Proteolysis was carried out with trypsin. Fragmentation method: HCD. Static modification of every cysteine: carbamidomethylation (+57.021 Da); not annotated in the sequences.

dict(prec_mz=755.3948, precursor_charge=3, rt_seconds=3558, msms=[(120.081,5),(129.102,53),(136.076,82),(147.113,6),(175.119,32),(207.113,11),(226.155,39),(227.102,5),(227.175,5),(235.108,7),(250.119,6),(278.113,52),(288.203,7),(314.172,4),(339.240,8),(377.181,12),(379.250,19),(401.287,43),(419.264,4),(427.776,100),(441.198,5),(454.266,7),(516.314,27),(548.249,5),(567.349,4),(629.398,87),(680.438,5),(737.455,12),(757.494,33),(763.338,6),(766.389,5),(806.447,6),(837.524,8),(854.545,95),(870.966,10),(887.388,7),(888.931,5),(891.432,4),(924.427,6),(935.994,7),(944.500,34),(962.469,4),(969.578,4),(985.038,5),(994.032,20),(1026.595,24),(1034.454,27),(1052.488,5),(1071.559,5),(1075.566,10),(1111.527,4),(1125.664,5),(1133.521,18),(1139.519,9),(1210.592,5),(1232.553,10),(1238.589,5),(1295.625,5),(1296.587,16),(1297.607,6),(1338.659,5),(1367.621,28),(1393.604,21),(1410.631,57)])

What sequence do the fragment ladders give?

Precursor m/z = 755.3948, charge = 3+, neutral mass = 2263.163 Da.

From the C-terminus, the y series, with water plus one proton (19.018) as its origin:
y1 175.119: +156.101 = R
y2 288.203: +113.084 = L/I
y3 401.287: +113.084 = L/I
y4 516.314: +115.027 = D
y5 629.398: +113.084 = L/I
y6 757.494: +128.096 = K
y7 854.545: +97.051 = P
y8 969.578: +115.033 = D
y9 1026.595: +57.017 = G
y10 1125.664: +99.069 = V
Gap from the last y ion to MH+: 1138.51 = a stretch of undetermined residues

b ladder from the N-terminus, baseline proton = 1.007:
b2 278.113: +277.106 = a gap that may be N + Y (this step gives no order)
b3 377.181: +99.068 = V
b? 924.427: +547.246 = a stretch of undetermined residues
b? 1052.488: +128.061 = Q
b? 1139.519: +87.031 = S
b? 1238.589: +99.070 = V
b? 1410.631: +172.042 = a gap that may be D + G (this step gives no order)

Partial sequence: {277.106}V{547.246}QSVGDPKLDLLR. L = Leu or Ile.

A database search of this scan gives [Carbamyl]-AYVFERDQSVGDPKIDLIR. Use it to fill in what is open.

[Carbamyl]-AY accounts for the 277.106 gap (calc. 277.106).
FERD accounts for the 547.246 gap (calc. 547.239).
Total: 2263.160 Da calculated, 2263.163 Da from the precursor.

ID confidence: 0.99
Peak annotations: 175.119 y1; 288.203 y2; 401.287 y3; 516.314 y4; 629.398 y5; 757.494 y6; 379.250 y6(2+); 854.545 y7; 427.776 y7(2+); 969.578 y8; 1026.595 y9; 1125.664 y10; 806.447 y14(2+); 870.966 y15(2+); 944.500 y16(2+); 994.032 y17(2+); 1075.566 y18(2+); 278.113 b2; 377.181 b3; 924.427 b7; 1052.488 b8; 1139.519 b9; 1238.589 b10; 1410.631 b12; 837.524 y7-NH3; 419.264 y7-NH3(2+); 935.994 y16-NH3(2+); 985.038 y17-H2O(2+); 1393.604 b12-NH3; 250.119 a2; 1210.592 a10; 226.155 int(PK); 227.175 int(LI); 339.240 int(PKI); 454.266 int(DPKI); 548.249 int(FERD); 567.349 int(PKIDL); 680.438 int(PKIDLI); 120.081 imm(F); 136.076 imm(Y)